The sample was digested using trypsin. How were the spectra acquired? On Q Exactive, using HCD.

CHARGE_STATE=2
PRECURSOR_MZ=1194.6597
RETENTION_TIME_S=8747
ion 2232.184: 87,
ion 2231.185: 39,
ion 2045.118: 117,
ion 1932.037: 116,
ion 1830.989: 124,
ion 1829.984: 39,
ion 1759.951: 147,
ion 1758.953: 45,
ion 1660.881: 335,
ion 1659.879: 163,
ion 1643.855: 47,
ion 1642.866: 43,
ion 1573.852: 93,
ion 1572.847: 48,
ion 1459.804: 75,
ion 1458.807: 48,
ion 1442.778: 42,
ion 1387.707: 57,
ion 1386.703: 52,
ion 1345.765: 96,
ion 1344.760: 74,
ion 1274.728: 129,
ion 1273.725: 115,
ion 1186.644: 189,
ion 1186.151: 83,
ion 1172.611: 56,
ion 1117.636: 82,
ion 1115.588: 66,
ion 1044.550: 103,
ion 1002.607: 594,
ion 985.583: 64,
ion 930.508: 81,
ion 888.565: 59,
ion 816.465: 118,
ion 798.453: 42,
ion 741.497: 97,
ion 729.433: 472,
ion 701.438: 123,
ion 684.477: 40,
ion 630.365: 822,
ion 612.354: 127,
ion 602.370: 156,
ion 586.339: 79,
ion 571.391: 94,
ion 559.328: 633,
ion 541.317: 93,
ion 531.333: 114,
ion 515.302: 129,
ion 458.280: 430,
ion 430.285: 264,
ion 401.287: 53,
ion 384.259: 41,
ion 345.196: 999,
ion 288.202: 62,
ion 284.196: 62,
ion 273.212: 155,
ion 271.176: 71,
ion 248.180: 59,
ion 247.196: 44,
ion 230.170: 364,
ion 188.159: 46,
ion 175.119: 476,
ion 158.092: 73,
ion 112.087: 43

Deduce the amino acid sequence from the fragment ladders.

For precursor m/z 1194.6597 and charge 2+: neutral mass 2387.305 Da.

The y series is read from the C-terminus and starts from water plus a proton (19.018):
y1 175.119: +156.101 = R
y2 288.202: +113.083 = L/I
y3 401.287: +113.085 = L/I
y5 571.391: +170.104 = a gap that may be A + V, or G + L/I (this step gives no order)
y6 684.477: +113.086 = L/I
y7 741.497: +57.020 = G
y8 888.565: +147.068 = F
y9 1002.607: +114.042 = N
y10 1117.636: +115.029 = D
y? 1273.725: +156.089 = a gap that may be R, or G + V (this step gives no order)
y? 1344.760: +71.035 = A
y? 1458.807: +114.047 = N
y? 1572.847: +114.040 = N
y? 1659.879: +87.032 = S
y? 1758.953: +99.074 = V
y? 1829.984: +71.031 = A
From the last y ion to the whole peptide (MH+): 558.33 = unidentified residues

b-ion series, N-terminus onward, starting at 1.007 (a proton):
b1 345.196: +344.189 = D with the terminal +229.16
b2 458.280: +113.084 = L/I
b3 559.328: +101.048 = T
b4 630.365: +71.037 = A
b5 729.433: +99.068 = V
b6 816.465: +87.032 = S
b7 930.508: +114.043 = N
b8 1044.550: +114.042 = N
b9 1115.588: +71.038 = A
b10 1172.611: +57.023 = G
b12 1386.703: +214.092 = a gap that may be D + V (this step gives no order)

Across the two ladders, b 1172.611 to the complement of y 1117.636: 99.07 = V

The steps fix [+229.1629]-DLTAVSNNAGVDNFGL<170.104>LLR, where a mass stands for residues that they leave open. L = Leu or Ile.

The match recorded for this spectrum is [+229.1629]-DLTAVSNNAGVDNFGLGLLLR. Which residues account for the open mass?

GL accounts for the 170.104 gap (calc. 170.106).
Total: 2387.301 Da calculated, 2387.305 Da from the precursor.

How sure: 99%
Ions assigned: [(175.119, "y1"), (288.202, "y2"), (401.287, "y3"), (571.391, "y5"), (684.477, "y6"), (741.497, "y7"), (888.565, "y8"), (1002.607, "y9"), (1117.636, "y10"), (1273.725, "y12"), (1344.760, "y13"), (1458.807, "y14"), (1572.847, "y15"), (1659.879, "y16"), (1758.953, "y17"), (1829.984, "y18"), (345.196, "b1"), (458.280, "b2"), (559.328, "b3"), (630.365, "b4"), (729.433, "b5"), (816.465, "b6"), (930.508, "b7"), (1044.550, "b8"), (1115.588, "b9"), (1172.611, "b10"), (1386.703, "b12"), (158.092, "y1-NH3"), (271.176, "y2-NH3"), (384.259, "y3-NH3"), (985.583, "y9-NH3"), (1642.866, "y16-NH3"), (541.317, "b3-H2O"), (612.354, "b4-H2O"), (798.453, "b6-H2O"), (430.285, "a2"), (531.333, "a3"), (602.370, "a4"), (701.438, "a5"), (1186.151, "parent-NH3++"), (284.196, "internal LGL"), (112.087, "immonium R-NH3"), (230.170, "cleaved tag"), (1186.644, "parent-NH3++ M+1"), (1274.728, "y12 M+1"), (1345.765, "y13 M+1"), (1387.707, "b12 M+1"), (1459.804, "y14 M+1")]